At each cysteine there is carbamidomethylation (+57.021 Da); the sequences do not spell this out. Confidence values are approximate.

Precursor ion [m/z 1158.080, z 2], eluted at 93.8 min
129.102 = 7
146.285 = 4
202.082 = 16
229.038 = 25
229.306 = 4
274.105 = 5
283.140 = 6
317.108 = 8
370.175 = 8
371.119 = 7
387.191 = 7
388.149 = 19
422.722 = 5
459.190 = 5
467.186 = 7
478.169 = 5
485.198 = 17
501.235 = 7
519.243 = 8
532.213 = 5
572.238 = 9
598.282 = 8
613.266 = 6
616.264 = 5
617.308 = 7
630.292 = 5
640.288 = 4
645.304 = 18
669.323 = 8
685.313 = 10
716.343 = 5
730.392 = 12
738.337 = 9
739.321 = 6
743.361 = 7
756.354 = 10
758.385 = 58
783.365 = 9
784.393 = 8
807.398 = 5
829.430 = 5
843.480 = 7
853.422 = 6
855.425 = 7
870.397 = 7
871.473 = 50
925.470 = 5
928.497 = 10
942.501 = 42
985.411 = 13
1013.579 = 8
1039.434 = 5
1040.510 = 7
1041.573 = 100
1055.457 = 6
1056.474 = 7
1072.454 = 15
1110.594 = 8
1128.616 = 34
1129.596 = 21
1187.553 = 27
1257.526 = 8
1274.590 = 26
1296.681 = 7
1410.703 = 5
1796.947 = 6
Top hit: KENCLILAVSPANSDLANSDAL
ID confidence: 0.90
Alternatives: none close
PTMs: only the fixed ones
Cleavages seen: 9 of 21
Precursor neutral mass: 2314.145 Da
Peak labels: {"NS internal": 202.082, "SDA internal": 274.105, "PAN internal": 283.140, "NSD internal": 317.108, "SPAN internal": 370.175, "y4-H2O": 387.191, "ANSD internal": 388.149, "PANSD internal": 485.198, "y5-H2O": 501.235, "y5": 519.243, "b4": 532.213, "PANSDL internal": 598.282, "a5": 617.308, "b5": 645.304, "a6": 730.392, "b6": 758.385, "a7": 843.480, "b7": 871.473, "b8-NH3": 925.470, "b8": 942.501, "a9": 1013.579, "b9": 1041.573, "b10-H2O": 1110.594, "b10": 1128.616, "y12": 1187.553, "y13": 1274.590, "b12": 1296.681, "b17": 1796.947}

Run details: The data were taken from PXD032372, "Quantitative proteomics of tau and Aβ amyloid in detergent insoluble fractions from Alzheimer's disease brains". Species: Homo sapiens. The digestion used Lys-N. Precursors were fragmented using HCD; instrument: Orbitrap Eclipse.